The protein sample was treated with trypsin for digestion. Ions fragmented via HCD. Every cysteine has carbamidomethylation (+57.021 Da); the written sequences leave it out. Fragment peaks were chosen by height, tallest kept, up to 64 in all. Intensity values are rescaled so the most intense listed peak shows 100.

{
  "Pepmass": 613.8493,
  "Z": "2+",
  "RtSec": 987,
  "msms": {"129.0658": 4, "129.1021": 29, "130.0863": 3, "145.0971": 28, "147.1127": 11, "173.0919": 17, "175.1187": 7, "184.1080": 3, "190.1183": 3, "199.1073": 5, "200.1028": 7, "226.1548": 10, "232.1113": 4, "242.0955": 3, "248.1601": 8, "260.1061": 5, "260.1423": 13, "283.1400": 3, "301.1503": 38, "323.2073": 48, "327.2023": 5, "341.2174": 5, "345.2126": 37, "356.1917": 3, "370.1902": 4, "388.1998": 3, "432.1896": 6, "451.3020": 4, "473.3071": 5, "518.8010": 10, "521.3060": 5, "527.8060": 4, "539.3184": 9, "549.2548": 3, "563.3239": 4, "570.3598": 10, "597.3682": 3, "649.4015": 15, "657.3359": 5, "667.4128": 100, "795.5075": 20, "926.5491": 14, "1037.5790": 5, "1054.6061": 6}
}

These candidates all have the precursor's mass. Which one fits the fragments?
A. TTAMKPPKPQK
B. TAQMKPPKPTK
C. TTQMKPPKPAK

B, sequence TAQMKPPKPTK. Matching b and y ions: 3 for A, 15 for B and 2 for C.

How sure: 99%
Peak labels: 147.1127 -> y1, 248.1601 -> y2, 345.2126 -> y3, 473.3071 -> y4, 570.3598 -> y5, 667.4128 -> y6, 795.5075 -> y7, 926.5491 -> y8, 1054.6061 -> y9, 527.8060 -> y9^2, 563.3239 -> y10^2, 173.0919 -> b2, 301.1503 -> b3, 432.1896 -> b4, 657.3359 -> b6, 129.1021 -> y1-18, 130.0863 -> y1-17, 327.2023 -> y3-18, 649.4015 -> y6-18, 1037.5790 -> y9-17, 518.8010 -> y9-18^2, 283.1400 -> b3-18, 145.0971 -> a2, 199.1073 -> int PT, 200.1028 -> int AQ, 226.1548 -> int KP, 232.1113 -> int QM-28, 260.1061 -> int QM, 260.1423 -> int MK, 323.2073 -> int KPP, 388.1998 -> int QMK, 451.3020 -> int KPPK, 521.3060 -> int PPKPT